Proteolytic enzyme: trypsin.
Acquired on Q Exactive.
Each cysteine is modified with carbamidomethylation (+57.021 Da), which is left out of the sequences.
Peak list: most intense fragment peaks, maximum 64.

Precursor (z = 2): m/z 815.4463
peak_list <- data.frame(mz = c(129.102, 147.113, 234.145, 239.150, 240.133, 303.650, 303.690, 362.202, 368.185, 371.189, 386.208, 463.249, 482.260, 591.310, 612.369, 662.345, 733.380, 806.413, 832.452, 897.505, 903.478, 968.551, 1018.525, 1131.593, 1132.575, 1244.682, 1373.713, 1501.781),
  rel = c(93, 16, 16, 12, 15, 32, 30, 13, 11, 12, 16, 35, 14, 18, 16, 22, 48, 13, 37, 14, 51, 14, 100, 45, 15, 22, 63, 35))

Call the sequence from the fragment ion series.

The precursor ion at m/z 815.4463 carries charge 2+, so its neutral mass is 1628.878 Da.

The y series is read from the C-terminus and starts from water plus a proton (19.018):
y1 147.113: +128.095 = K
y2 234.145: +87.032 = S
y(n) 362.202: +128.057 = a gap consistent with Q, or A + G
y(n) 463.249: +101.047 = T
y(n) 591.310: +128.061 = Q
y(n) 662.345: +71.035 = A
y(n) 733.380: +71.035 = A
y(n) 832.452: +99.072 = V
y(n) 903.478: +71.026 = A
y(n) 1131.593: +228.115 = a gap consistent with D + L/I, or E + V
y(n) 1244.682: +113.089 = L/I
y(n) 1373.713: +129.031 = E
y(n) 1501.781: +128.068 = Q
Difference between MH+ and the last y ion: 128.10 = K

b series, N-terminal end first, starting from the mass of a proton (1.007):
b(n) 386.208: +385.201 = a stretch that the mass alone does not identify
b(n) 612.369: +226.161 = maybe L/I + L/I
b(n) 897.505: +285.136 = a gap consistent with E + R, or V + W
b(n) 968.551: +71.046 = A

Given the precursor mass, the b ion at 612.369 and the y ion at 1131.593 break bonds that are 113.07 apart: L/I
Given the precursor mass, the b ion at 612.369 and the y ion at 903.478 break bonds that are 115.05 apart: D

Result: KQELLDAVAAQT[128.057]SK, incomplete where a mass is shown. Mass does not tell L from I, so L stands for either.

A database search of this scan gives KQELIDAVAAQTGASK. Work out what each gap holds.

128.057: GA, 128.059 by calculation
Calculated mass 1628.873 Da; observed 1628.878 Da.

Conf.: 0.99
Peak annotations:
  147.113 y1
  234.145 y2
  362.202 y4
  463.249 y5
  591.310 y6
  662.345 y7
  733.380 y8
  832.452 y9
  903.478 y10
  1018.525 y11
  1131.593 y12
  1244.682 y13
  1373.713 y14
  1501.781 y15
  386.208 b3
  612.369 b5
  897.505 b8
  968.551 b9
  129.102 y1-H2O
  239.150 b2-H2O
  240.133 b2-NH3
  482.260 b4-NH3
  371.189 internal QEL